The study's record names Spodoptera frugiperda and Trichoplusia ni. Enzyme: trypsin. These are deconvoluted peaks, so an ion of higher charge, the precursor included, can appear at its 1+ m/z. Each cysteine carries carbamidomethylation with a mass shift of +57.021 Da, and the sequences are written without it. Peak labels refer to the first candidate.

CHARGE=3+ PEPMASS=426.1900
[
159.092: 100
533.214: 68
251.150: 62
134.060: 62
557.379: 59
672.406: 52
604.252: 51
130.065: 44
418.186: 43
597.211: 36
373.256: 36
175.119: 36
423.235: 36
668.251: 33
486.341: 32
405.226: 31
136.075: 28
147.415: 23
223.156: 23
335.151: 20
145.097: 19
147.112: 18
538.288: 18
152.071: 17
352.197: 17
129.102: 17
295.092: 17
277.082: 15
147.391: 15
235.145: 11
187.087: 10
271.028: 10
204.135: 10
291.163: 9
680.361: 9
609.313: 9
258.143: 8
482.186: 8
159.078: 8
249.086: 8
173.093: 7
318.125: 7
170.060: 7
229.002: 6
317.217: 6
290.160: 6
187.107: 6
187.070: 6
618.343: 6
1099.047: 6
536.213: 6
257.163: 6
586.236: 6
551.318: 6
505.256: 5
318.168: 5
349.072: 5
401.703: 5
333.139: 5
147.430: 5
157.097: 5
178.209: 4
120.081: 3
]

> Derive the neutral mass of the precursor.
Mass (neutral) 1275.548 Da, computed as (m/z − 1.00728) × 3.

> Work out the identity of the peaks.
159.092 (W immonium) | 175.119 (y1) | 223.156 (a2) | 251.150 (b2) | 318.125 (y2-NH3) | 335.151 (y2) | 352.197 (b3) | 405.226 (b4-H2O) | 418.186 (y3-CH4SO) | 423.235 (b4) | 482.186 (y3) | 533.214 (y4-CH4SO) | 597.211 (y4) | 604.252 (y5-CH4SO) | 609.313 (b5) | 668.251 (y5) | 680.361 (b6)

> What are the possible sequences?
1. HLTAWADM[+15.9949]CR (prob. 0.99)